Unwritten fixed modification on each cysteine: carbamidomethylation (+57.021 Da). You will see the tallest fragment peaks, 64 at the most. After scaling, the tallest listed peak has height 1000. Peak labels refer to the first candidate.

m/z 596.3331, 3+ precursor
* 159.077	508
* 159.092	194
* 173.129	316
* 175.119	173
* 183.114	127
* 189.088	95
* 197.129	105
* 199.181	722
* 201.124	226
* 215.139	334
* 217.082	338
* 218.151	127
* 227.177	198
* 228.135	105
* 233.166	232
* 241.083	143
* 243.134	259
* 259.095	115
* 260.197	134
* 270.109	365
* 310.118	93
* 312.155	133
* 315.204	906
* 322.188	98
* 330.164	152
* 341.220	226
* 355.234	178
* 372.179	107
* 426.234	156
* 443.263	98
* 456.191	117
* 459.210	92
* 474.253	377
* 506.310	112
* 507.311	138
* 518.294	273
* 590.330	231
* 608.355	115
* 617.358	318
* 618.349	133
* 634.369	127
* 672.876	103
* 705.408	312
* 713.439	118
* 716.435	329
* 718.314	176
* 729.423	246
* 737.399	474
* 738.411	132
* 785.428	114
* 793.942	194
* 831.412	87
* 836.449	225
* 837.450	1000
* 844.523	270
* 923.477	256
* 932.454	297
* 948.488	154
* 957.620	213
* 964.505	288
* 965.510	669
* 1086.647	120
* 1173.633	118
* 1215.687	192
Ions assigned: 260.20 y2, 518.29 y5, 617.36 y6, 716.44 y7, 844.52 y8, 957.62 y9, 1086.65 y10, 1215.69 y11, 608.36 y11++, 672.88 y12++, 729.42 y13++, 793.94 y14++, 837.45 y15++, 201.12 b2, 330.16 b3, 443.26 y4-H2O, 785.43 y14-NH3++, 183.11 b2-H2O, 312.16 b3-H2O, 173.13 a2, 590.33 precursor-H2O+++, 372.18 ELE internal, 459.21 SELE internal
Interpretation: ISELEEELKVVGNSLK (confidence 99%)
Mods: none
Formula: C78H135N19O28
Precursor error: +2.8 ppm
Cleavages seen: 12 of 15
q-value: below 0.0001
Source protein: Tropomyosin-1 (Q1HPU0)
Protein positions: 190-205
Species: Bombyx mori
Observed mass: 1785.977 Da
Residues whose order the peaks leave open: G12-S14, L15-K16
Apparently also in the isolation window: LIQMAQALFR/2 at m/z 595.84, with 175.12 y1, 227.18 b2, 322.19 y2, 355.23 b3, 506.31 y4, 634.37 y5, 705.41 y6, 836.45 y7, 964.51 y8

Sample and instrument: organism=Bombyx mori. Conditions of this sample: material: whole animal; time: pupa, day 3 post-pupation; stage: pupa. The proteins underwent trypsin digestion. Spectra from Orbitrap Exploris 480, fragmentation method HCD.